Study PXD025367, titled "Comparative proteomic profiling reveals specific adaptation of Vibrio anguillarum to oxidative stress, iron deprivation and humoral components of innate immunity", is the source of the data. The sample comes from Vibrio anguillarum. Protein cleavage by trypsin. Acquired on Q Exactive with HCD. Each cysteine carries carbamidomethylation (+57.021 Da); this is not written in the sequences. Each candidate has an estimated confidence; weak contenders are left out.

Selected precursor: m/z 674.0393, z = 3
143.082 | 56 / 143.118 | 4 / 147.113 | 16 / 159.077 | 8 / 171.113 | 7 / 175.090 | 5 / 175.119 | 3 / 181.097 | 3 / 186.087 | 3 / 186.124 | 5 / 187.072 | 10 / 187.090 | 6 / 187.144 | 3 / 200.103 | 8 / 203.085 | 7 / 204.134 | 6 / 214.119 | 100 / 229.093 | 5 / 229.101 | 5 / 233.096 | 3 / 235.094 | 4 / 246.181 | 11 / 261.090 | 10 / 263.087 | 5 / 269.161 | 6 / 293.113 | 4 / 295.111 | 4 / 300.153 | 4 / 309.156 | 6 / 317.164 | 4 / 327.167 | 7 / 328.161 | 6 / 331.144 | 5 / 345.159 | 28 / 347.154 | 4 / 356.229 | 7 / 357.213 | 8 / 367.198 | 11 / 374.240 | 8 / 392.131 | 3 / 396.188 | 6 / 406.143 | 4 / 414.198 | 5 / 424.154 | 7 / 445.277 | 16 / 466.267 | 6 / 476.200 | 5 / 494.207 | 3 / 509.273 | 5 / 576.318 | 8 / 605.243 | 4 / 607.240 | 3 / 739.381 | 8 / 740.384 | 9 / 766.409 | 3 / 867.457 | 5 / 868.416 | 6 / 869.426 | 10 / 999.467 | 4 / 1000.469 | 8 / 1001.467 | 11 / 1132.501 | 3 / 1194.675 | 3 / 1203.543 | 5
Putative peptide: DAIPTQSILTITSNVVYGK
Confidence: fairly high
Calculated mass: 2019.0888 Da; Matched intensity: 14%; Bonds covered: 9 of 18; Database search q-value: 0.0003; Source protein: Formate acetyltransferase (pflB, A0AAW4B6L5); Organism: Vibrio anguillarum; Measured neutral mass: 2019.096 Da; Order taken from the database: D1-A2, P4-I8, L9-I11, S13-V15
Fragment matches: 147.11 -> y_1, 204.13 -> y_2, 367.20 -> y_3, 466.27 -> y_4, 766.41 -> y_7, 867.46 -> y_8, 1194.68 -> y_11, 187.07 -> b_2, 300.15 -> b_3, 186.12 -> y_2-H2O, 159.08 -> a_2